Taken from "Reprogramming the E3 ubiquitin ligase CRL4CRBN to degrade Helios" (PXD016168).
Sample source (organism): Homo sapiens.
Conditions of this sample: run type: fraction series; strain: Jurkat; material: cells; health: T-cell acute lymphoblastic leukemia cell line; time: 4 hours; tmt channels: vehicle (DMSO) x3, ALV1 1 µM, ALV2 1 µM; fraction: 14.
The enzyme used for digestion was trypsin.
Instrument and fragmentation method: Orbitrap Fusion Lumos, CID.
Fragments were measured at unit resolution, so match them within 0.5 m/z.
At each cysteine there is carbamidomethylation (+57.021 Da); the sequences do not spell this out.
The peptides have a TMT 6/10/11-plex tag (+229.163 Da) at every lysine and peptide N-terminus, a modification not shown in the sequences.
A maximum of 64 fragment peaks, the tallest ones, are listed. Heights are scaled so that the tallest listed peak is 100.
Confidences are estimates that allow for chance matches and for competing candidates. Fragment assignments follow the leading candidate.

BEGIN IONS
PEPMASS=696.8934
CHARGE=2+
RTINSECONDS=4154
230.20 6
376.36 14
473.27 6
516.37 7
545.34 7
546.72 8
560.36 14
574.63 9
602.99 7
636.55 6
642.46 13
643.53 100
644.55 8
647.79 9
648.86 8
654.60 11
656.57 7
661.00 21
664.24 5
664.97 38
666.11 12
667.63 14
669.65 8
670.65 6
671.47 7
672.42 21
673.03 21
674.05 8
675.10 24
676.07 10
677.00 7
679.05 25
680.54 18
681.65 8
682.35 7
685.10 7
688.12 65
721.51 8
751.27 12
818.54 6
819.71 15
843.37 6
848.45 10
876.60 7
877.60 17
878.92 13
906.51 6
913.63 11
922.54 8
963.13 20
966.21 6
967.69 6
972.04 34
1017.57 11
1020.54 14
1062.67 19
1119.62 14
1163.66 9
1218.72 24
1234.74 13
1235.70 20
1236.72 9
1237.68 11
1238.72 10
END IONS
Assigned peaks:
precursor-H2O²⁺ 688.12
b10 1218.72
b5 672.42
y10 1062.67
y8 877.60
b8 1020.54
b9 1119.62
y6 721.51
b3 516.37
a4 545.34
b7 906.51
Match: TGQGVFSNVVR 0.99
Mods: only the fixed ones; Molecular formula: C58[13C]4H102N17[15N]O18; Calculated mass: 1391.7724 Da; Mass error: -0.1 ppm; Cleavages seen: 7 of 10; Source protein: Serine/threonine-protein kinase PRP4 homolog (PRP4K, Q13523); Taxon: Homo sapiens; Stretches of unproven order: G2-Q3, G4-V5, F6-S7